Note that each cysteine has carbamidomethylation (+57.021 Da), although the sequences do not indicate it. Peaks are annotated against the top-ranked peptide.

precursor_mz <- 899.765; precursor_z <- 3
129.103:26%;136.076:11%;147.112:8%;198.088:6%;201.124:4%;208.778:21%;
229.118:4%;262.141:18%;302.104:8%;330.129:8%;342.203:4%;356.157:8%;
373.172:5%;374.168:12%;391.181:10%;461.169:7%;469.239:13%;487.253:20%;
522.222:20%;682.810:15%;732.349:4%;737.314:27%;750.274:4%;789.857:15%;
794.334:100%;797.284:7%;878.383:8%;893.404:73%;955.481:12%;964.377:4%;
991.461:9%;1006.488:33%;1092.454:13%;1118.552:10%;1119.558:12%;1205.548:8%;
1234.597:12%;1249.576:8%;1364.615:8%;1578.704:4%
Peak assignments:
ion	m/z
y(7)	794.334
y(8)	893.404
y(9)	1006.488
y(6)	737.314
y(1)-H2O	129.103
b(6)	487.253
y(4)	522.222
y(2)	262.141
b(13)(2+)	682.810
b(15)(2+)	789.857
b(6)-H2O	469.239
b(5)	374.168
y(11)	1234.597
b(10)	955.481
y(10)	1119.558
immonium Y	136.076
y(3)	391.181
b(11)	1118.552
b(5)-H2O	356.157
y(1)	147.112
b(13)	1364.615
internal-DVD	330.129
b(12)	1249.576
internal-MDVD	461.169
b(3)-H2O	198.088
y(3)-H2O	373.172
b(15)	1578.704
internal-DL-CO	201.124
internal-DL	229.118
internal-PENYMD	750.274
internal-DLL	342.203
b(14)(2+)	732.349
ID: GSASAIKPENYMDVDLLVGSQMEDK
How sure: confident, 99%
Mods: none; Formula: C114H185N29O42S2; Share of listed intensity explained: 87%; Backbone bonds with an ion: 16 of 24; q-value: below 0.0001

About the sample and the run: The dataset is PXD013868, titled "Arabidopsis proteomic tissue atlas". The sample comes from Arabidopsis thaliana. Recorded for this sample: strain: Columbia-0; genotype: wild type. Digestion protease: trypsin. Fragmentation was carried out by HCD, with Q Exactive HF as the instrument.